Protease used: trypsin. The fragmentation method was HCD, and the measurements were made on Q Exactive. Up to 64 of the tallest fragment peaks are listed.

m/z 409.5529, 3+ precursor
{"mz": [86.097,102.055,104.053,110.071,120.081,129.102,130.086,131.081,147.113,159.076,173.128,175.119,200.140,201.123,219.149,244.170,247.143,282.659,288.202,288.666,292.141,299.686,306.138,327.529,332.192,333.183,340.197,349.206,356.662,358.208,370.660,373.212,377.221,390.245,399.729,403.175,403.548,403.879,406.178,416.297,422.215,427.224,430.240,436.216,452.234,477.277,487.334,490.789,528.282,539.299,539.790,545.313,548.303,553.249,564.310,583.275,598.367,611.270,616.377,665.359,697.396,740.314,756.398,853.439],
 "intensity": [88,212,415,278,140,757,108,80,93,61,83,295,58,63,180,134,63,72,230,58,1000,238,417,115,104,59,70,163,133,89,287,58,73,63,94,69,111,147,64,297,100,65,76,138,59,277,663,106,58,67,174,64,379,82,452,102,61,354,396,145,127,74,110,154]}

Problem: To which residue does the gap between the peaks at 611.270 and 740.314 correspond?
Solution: It works out to 129.044, which fits glutamate (E) (residue mass 129.043).

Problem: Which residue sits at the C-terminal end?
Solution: R, that is, arginine.

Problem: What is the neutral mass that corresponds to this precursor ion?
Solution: 1225.637 Da = 3 × (m/z − 1.00728).

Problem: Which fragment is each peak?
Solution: 175.119 [y1+]; 288.202 [y2+]; 416.297 [y3+]; 487.334 [y4+]; 244.170 [y4++]; 616.377 [y5+]; 377.221 [y6++]; 490.789 [y8++]; 327.529 [y8+++]; 548.303 [y9++]; 403.175 [b3+]; 611.270 [b5+]; 306.138 [b5++]; 740.314 [b6+]; 370.660 [b6++]; 406.178 [b7++]; 200.140 [y3-NH3++]; 598.367 [y5-H2O+]; 299.686 [y5-H2O++]; 539.299 [y9-H2O++]; 539.790 [y9-NH3++]; 583.275 [a5+]; 403.548 [parent-H2O+++]; 403.879 [parent-NH3+++]; 86.097 [L/I immonium]; 102.055 [E immonium]; 104.053 [M immonium]; 110.071 [H immonium]

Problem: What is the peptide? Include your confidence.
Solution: MDRAHEAKIR [almost certain, 99%]